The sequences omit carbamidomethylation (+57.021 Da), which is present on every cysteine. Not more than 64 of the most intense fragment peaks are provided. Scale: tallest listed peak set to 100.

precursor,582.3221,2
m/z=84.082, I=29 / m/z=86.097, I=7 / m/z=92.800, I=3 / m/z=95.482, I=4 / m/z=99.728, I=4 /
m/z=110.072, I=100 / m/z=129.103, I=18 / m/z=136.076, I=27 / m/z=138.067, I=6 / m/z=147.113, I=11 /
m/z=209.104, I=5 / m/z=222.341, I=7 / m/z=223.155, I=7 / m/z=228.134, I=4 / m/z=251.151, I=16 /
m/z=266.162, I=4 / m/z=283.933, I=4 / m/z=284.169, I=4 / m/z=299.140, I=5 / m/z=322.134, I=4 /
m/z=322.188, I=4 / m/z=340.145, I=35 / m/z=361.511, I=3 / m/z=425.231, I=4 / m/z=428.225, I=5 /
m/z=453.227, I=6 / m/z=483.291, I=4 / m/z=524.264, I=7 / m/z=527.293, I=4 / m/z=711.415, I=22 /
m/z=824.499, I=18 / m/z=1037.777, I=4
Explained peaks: 147.113: y1 +K, 284.169: y2 +H, 428.225: y4 +GS, 527.293: y5 +V, 711.415: y7 +AI, 824.499: y8 +L, 340.145: b3 +MAH, 453.227: b4 +L, 524.264: b5 +A, 129.103: y1-H2O, 266.162: y2-H2O, 322.134: b3-H2O, 425.231: a4, 209.104: int(AH), 223.155: int(HL-CO), 251.151: int(HL), 322.188: int(AHL), 84.082: Imm-K-NH3, 86.097: Imm-L/I, 110.072: Imm-H
ID: MAHLAIVGSHK
Conf.: 99%
Mods: none
Elemental formula: C51H86N16O13S
Backbone bonds with an ion: 7 of 10
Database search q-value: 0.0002
Protein: Alpha-1,4 glucan phosphorylase (SMACR_09126, A0A8S8ZGG3)
Position in protein: 491-501
Species: Sordaria macrospora
Measured neutral mass: 1162.630 Da
Stretches of unproven order: M1-H3, G8-S9

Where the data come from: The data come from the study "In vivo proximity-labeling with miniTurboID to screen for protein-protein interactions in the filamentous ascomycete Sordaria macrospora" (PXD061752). The sample was taken from Sordaria macrospora. Recorded for this sample: material: mycelium, biotin affinity-enriched proteins; medium: Biomalt maize medium. The sample was digested using trypsin. Source instrument: Q Exactive HF. Charge deconvolution was applied to those fragments whose charge was readable.